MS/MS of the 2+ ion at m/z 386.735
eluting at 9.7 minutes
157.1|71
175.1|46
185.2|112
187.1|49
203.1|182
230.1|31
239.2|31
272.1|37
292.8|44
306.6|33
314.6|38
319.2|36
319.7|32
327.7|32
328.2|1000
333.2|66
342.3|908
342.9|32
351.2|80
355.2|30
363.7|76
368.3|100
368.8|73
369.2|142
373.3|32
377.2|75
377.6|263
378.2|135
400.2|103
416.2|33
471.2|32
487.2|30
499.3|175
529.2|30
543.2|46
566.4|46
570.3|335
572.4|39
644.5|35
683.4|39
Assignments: y2 +LA at 203.1, y4 +VA at 373.3, b3 +RKD at 400.2, b4 +V at 499.3, b5 +A at 570.3, b6 +L at 683.4, b6^2+ at 342.3, y2-18 at 185.2, parent-18^2+ at 377.6
Match: RKDVALA, fairly confident
PTMs: none; Elemental formula: C33H61N11O10; Intensity explained: 45%; Cleavages seen: 4 of 6; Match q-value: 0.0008; Source protein: Glutamine synthetase (AB1Y20_018970, A0AB34JR10); Location: 392-398; Neutral mass: 771.455 Da

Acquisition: The biological source of the sample is Prymnesium parvum. Sample conditions: strain: 12B1; material: lyophilized cell pellet; extract: tryptic peptides (urea/SDS lysate). For digestion, trypsin was used. MS2 spectra: CID, acquired on Orbitrap Fusion. Expect fragment mass errors of up to 0.5 m/z.